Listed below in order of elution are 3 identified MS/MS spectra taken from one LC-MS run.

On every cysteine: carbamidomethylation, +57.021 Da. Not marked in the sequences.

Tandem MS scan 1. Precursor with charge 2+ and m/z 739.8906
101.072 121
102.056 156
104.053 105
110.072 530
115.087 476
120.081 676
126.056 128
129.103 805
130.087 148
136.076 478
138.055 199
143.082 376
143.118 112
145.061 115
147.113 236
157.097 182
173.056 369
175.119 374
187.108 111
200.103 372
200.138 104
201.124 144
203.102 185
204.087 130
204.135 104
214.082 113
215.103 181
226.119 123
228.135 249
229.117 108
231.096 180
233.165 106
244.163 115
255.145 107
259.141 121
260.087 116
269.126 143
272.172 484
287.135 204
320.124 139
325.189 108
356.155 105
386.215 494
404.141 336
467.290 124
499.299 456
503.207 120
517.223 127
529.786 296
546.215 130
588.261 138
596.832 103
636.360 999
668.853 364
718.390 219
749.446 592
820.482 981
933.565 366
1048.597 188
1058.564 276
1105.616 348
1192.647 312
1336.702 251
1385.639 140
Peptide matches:
- [+43.0058]-VGSSGDIALHINPR [0.99]
PTMs: carbamylation on the N-terminus
Source protein: Galectin-4 (LGALS4, P56470)
Identified fragments: 175.119 y1, 272.172 y2, 386.215 y3, 499.299 y4, 636.360 y5, 749.446 y6, 820.482 y7, 933.565 y8, 467.290 y8++, 1048.597 y9, 1105.616 y10, 1192.647 y11, 596.832 y11++, 1336.702 y13, 668.853 y13++, 143.082 b1, 200.103 b2, 287.135 b3, 546.215 b6, 255.145 y2-NH3, 269.126 b3-H2O, 356.155 b4-H2O, 115.087 a1, 259.141 a3, 145.061 GS internal, 173.056 GD internal, 200.138 IN-CO internal, 201.124 DI-CO internal, 228.135 IN internal, 229.117 DI internal, 260.087 SGD internal, 325.189 INP internal, 110.072 immonium H

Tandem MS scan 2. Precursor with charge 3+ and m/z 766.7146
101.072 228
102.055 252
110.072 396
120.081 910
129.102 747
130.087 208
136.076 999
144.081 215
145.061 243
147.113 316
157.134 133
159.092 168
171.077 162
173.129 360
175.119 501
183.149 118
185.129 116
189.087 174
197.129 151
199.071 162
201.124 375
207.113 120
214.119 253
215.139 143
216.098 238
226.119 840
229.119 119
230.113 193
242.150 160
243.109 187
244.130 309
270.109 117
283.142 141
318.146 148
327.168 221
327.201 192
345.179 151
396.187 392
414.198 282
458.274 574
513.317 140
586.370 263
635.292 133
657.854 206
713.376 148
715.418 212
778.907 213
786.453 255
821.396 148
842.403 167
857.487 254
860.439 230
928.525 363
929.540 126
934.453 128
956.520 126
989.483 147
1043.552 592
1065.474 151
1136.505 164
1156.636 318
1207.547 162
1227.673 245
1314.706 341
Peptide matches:
- [+43.0058]-TVTSFYNQSAIDAAAEKPSVR [0.99]
PTMs: carbamylation on the N-terminus
Source protein: Branched-chain alpha-ketoacid dehydrogenase kinase (BCKDK, O14874)
Identified fragments: 175.119 y1, 458.274 y4, 586.370 y5, 715.418 y6, 786.453 y7, 857.487 y8, 928.525 y9, 1043.552 y10, 1156.636 y11, 1227.673 y12, 1314.706 y13, 657.854 y13++, 778.907 y15++, 860.439 y16++, 145.061 b1, 244.130 b2, 345.179 b3, 713.376 y14-NH3++, 226.119 b2-H2O, 327.168 b3-H2O, 414.198 b4-H2O, 157.134 AI-CO internal, 171.077 TS-H2O internal, 173.129 VT-CO internal, 185.129 AI internal, 189.087 TS internal, 201.124 VT internal, 214.119 AAA internal, 216.098 QS internal, 229.119 ID internal, 243.109 NQ internal, 101.072 immonium Q, 102.055 immonium E, 120.081 immonium F, 136.076 immonium Y

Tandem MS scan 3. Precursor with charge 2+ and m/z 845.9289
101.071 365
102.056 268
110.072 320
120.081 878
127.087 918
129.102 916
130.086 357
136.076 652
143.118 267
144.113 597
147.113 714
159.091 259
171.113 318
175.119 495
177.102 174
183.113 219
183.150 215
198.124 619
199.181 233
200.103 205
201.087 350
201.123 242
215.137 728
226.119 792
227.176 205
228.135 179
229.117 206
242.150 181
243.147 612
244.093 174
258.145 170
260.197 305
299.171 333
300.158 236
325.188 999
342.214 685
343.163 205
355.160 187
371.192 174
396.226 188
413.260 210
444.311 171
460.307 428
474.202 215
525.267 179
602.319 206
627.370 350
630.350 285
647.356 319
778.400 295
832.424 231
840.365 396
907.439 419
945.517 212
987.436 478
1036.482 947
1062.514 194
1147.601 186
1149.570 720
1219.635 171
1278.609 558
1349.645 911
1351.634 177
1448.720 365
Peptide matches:
- [+43.0058]-KAVAEIEEMCNILK [0.99]
PTMs: carbamylation on the N-terminus
Source protein: Glycine amidinotransferase, mitochondrial (GATM, P50440)
Identified fragments: 147.113 y1, 260.197 y2, 647.356 y5, 778.400 y6, 907.439 y7, 1036.482 y8, 1149.570 y9, 1278.609 y10, 1349.645 y11, 1448.720 y12, 243.147 b2, 342.214 b3, 129.102 y1-H2O, 130.086 y1-NH3, 226.119 b2-NH3, 325.188 b3-NH3, 396.226 b4-NH3, 525.267 b5-NH3, 144.113 a1, 143.118 AV-CO internal, 171.113 AV internal, 199.181 IL-CO internal, 201.087 AE internal, 227.176 IL internal, 228.135 NI internal, 242.150 AVA internal, 300.158 VAE internal, 371.192 AVAE internal, 102.056 immonium E

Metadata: Derived from Homo sapiens. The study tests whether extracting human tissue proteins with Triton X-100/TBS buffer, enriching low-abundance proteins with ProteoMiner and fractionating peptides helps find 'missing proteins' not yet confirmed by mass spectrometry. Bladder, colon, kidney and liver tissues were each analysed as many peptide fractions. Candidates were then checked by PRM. Sample conditions: material: liver tissue; method: LC-MS/MS, Q Exactive HF. Digested with trypsin. Fragmentation used: HCD.